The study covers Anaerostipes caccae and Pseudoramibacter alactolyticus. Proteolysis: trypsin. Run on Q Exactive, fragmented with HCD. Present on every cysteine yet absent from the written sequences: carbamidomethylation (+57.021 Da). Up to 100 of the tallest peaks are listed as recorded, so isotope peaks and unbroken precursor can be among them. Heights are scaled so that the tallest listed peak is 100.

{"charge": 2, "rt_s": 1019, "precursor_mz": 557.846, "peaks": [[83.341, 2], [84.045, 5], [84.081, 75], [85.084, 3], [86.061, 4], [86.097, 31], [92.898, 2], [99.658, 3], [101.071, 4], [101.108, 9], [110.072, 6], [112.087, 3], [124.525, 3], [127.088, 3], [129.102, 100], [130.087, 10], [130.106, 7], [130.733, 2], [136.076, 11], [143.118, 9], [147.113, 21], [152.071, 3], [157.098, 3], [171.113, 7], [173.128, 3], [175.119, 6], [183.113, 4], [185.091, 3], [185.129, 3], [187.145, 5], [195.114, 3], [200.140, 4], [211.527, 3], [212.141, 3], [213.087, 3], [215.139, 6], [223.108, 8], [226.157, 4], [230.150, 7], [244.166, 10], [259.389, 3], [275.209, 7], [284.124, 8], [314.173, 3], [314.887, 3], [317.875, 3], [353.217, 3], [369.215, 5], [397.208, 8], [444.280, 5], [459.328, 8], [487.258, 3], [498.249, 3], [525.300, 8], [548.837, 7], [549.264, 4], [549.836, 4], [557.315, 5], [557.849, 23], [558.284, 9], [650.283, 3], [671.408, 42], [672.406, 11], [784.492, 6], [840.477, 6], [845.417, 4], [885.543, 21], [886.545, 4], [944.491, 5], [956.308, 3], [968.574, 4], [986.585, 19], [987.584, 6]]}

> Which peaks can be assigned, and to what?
{"84.08": "Imm-K-NH3", "85.08": "Imm-K-NH3 iso1", "86.10": "Imm-L/I", "101.11": "a1", "129.10": "y1-H2O", "130.09": "y1-NH3", "130.11": "y1-H2O iso1", "147.11": "y1", "212.14": "b2-H2O", "230.15": "b2", "275.21": "y2", "284.12": "int. PDA", "314.17": "b3-NH3", "397.21": "int. IPDA", "444.28": "b4", "459.33": "y4", "525.30": "int. PDALK", "548.84": "precursor-H2O²⁺", "557.85": "precursor²⁺", "671.41": "y6", "672.41": "y6 iso1", "784.49": "y7", "840.48": "b8", "885.54": "y8", "886.55": "y8 iso1", "968.57": "b9", "986.59": "y9", "987.58": "y9 iso1"}

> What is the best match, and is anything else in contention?
KTTIPDALKK
Estimated confidence: 99%

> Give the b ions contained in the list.
b2, b4, b8 and b9.